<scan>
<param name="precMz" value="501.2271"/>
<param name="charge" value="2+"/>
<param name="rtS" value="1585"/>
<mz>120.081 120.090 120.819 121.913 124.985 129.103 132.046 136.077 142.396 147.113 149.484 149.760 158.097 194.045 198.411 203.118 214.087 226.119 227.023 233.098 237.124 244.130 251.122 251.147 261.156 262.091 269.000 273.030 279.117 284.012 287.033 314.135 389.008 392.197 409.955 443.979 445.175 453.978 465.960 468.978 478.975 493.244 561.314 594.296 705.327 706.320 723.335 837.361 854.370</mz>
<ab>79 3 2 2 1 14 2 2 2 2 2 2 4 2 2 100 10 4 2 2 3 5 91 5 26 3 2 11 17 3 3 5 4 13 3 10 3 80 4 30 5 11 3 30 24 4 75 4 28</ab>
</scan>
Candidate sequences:
- FMETTMNK, 99%
Chemical formula: C42H68N10O14S2 | Calculated mass: 1000.4358 Da | Explained intensity: 56%
Annotation: [(147.11, "y1"), (261.16, "y2"), (392.20, "y3"), (493.24, "y4"), (594.30, "y5"), (723.34, "y6"), (854.37, "y7"), (279.12, "b2"), (129.10, "y1-H2O"), (244.13, "y2-NH3"), (705.33, "y6-H2O"), (251.12, "a2"), (120.08, "F immonium")]

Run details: The origin of the sample is Homo sapiens. Proteins were subjected to digestion with trypsin. The spectra were recorded with HCD fragmentation.